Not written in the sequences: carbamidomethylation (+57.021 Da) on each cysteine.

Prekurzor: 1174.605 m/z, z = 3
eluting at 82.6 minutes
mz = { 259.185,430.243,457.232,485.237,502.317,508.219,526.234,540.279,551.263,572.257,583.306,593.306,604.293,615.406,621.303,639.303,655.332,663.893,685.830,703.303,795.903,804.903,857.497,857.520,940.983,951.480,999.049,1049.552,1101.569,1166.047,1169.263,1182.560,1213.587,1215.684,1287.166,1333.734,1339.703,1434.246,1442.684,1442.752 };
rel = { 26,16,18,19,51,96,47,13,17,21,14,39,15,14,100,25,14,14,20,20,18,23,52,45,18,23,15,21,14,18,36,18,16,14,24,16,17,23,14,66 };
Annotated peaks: 502.32 (y4), 615.41 (y5), 857.52 (y7), 663.89 (y11²⁺), 999.05 (y17²⁺), 1049.55 (y18²⁺), 526.23 (b5), 639.30 (b6), 940.98 (y16-NH3²⁺), 508.22 (b5-H2O), 621.30 (b6-H2O), 457.23 (internal IDDI), 485.24 (internal NQIE)
Sequences that fit:
1. AFYGSIPLTSGNSETVIDDIDLENLNQIEIIK	probable
Modified residues: none; Molecular formula: C156H249N37O55; Calculated monoisotopic mass: 3520.7825 Da; Cleavages seen: 8 of 31; Protein's organism: Flavobacterium johnsoniae; Residues whose order the peaks leave open: A1-S5, P7-E14, V16-D21, L22-L25, N26-Q27, E29-K32

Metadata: The sample was obtained from Flavobacterium johnsoniae. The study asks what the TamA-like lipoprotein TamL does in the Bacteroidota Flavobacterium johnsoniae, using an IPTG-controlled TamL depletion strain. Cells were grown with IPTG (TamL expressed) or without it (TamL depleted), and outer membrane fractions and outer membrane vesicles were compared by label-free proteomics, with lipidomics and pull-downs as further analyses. Conditions of this sample: medium: CYE medium. Cleavage enzyme: trypsin. The spectra were recorded on timsTOF Pro.